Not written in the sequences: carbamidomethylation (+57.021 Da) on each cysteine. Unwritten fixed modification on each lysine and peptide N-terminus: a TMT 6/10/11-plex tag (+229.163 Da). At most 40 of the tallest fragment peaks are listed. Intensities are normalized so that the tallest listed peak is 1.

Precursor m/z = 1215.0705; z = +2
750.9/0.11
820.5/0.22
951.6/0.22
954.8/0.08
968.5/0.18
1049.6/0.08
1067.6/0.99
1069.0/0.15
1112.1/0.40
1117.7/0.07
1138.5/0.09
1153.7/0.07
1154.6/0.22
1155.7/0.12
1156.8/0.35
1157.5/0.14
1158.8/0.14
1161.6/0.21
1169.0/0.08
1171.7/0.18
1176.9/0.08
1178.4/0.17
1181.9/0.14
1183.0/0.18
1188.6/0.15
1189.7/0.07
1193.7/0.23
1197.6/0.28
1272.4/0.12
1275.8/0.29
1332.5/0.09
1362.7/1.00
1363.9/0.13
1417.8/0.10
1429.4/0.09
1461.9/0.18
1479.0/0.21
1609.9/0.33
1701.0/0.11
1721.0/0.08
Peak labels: y7 (820.5) | y8 (951.6) | y11 (1275.8) | y12 (1362.7) | y13 (1461.9) | b7 (968.5) | b8 (1067.6) | b9 (1154.6) | b12 (1479.0) | b13 (1609.9) | y10-NH3 (1161.6) | b8-H2O (1049.6) | b9 isotope (1155.7) | y12 isotope (1363.9)
First choice: STGCDFAVSPNLMPM[Oxidation]QQIST
Match confidence: 90%
Could also be: none close
Calculated monoisotopic mass: 2428.1276 Da
Precursor mass error: -0.5 ppm
Intensity explained: 54%
Cleavages seen: 5 of 19
Measured neutral mass: 2428.126 Da
Residues the ladder does not order: S1-A7, P10-L12, P14-T20

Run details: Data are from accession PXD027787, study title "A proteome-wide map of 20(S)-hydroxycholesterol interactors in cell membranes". The sample was taken from Mus musculus. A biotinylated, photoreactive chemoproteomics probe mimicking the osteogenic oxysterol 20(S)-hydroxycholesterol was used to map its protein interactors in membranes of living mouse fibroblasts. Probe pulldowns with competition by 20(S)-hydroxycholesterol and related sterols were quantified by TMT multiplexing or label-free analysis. Experimental condition: strain: NIH3T3; material: cell lysate; extract: biotinylated 20(S)-hydroxycholesterol probe pulldown; method: TMT10plex labelling, real-time search. Digestion: trypsin. The fragmentation method was CID. Fragment tolerance: 0.5 m/z.